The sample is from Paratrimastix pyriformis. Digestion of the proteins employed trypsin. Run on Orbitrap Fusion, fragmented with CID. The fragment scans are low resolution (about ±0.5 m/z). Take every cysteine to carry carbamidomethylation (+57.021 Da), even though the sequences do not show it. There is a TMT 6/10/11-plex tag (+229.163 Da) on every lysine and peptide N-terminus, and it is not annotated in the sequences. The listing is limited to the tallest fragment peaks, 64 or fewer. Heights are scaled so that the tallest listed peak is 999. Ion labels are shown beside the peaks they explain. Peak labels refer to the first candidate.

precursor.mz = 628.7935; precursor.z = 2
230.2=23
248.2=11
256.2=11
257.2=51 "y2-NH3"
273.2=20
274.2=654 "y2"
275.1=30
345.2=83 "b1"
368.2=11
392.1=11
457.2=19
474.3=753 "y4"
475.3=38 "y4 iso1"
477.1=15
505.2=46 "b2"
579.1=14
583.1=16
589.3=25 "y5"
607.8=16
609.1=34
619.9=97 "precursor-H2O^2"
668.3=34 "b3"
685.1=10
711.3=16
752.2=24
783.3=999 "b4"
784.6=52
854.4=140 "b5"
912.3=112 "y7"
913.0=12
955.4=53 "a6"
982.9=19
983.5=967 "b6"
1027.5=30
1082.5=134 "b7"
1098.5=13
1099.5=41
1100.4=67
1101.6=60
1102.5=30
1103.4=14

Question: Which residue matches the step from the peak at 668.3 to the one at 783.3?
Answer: The spacing of 115.0 matches aspartate (D), whose residue mass is 115.0.

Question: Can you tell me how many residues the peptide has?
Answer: The peptide is 8 residues long.

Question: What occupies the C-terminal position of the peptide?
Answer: R = arginine.

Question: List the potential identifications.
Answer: DCYDAEVR
Reliability: secure, 99%

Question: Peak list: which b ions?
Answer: b1, b2, b3, b4, b5, b6 and b7.

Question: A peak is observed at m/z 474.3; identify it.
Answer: The signal at m/z 474.3 is annotated y4: the last 4 residues (AEVR), charge 1+.

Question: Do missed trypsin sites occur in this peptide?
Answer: No site was missed.